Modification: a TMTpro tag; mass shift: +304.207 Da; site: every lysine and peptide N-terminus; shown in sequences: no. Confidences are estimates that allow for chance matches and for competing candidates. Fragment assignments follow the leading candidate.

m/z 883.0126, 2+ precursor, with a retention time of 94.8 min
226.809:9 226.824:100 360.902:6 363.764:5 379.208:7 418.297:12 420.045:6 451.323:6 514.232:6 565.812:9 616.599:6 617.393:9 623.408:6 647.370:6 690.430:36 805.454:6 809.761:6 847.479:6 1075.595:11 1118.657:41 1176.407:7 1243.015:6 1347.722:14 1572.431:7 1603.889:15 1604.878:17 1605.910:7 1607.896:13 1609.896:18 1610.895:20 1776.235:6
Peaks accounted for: y3 = 379.208, y6 = 690.430, y7 = 805.454, y10 = 1118.657, y13 = 1347.722, b1 = 418.297, b4 = 647.370, b6 = 847.479, b8 = 1075.595
Best hit: LGGN(deam)SLLDLVVFGR (confidence 90%)
Modified residues: deamidation on N4
Formula: C74[13C]7H134N18[15N]2O23
Theoretical neutral mass: 1764.0106 Da
Share of listed intensity explained: 33%
Cleavages seen: 6 of 13
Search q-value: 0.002
Stretches of unproven order: G2-N4, S5-L6, L9-V11, F12-R14

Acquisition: Cleavage enzyme: trypsin. Instrument for these spectra: Orbitrap Fusion Lumos.